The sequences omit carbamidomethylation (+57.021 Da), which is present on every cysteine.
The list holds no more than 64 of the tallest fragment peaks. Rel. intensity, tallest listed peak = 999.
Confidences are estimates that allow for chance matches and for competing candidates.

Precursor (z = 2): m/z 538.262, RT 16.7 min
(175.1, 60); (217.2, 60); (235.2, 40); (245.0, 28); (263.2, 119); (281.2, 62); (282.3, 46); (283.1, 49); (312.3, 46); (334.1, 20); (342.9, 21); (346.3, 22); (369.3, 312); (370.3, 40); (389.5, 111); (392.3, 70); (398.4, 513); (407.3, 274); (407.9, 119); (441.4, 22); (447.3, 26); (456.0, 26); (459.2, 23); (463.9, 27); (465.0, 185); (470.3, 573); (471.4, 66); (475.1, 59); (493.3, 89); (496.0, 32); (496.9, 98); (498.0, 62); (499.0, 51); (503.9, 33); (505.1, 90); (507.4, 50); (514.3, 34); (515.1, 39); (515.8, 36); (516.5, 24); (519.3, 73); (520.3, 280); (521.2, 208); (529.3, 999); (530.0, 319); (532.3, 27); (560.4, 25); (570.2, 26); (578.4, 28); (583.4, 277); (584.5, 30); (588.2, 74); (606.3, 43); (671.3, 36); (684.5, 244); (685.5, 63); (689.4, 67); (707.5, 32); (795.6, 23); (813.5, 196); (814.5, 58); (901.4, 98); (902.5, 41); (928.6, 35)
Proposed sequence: FDETLTGHR (99%)
Modified residues: none
Neutral mass: 1074.509 Da
Order not fixed by the main ion series: none
Ions assigned: 529.3 [precursor-H2O++]; 470.3 [y4]; 398.4 [y7-H2O++]; 369.3 [y3]; 583.4 [y5]; 407.3 [y7++]; 684.5 [y6]; 813.5 [y7]; 465.0 [y8++]; 263.2 [b2]; 901.4 [b8]; 493.3 [b4]; 392.3 [b3]; 689.4 [b6-H2O]; 471.4 [y4 isotope]; 685.5 [y6 isotope]; 814.5 [y7 isotope]; 312.3 [y2]; 606.3 [b5]; 902.5 [b8 isotope]; 235.2 [a2]; 370.3 [y3 isotope]; 928.6 [y8]; 707.5 [b6]; 584.5 [y5 isotope]; 578.4 [a5]; 795.6 [y7-H2O]

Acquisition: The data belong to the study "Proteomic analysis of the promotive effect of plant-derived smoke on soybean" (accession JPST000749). Peptides were produced with trypsin as the protease. Instrument used: LTQ Orbitrap. Fragment tolerance: 0.5 m/z.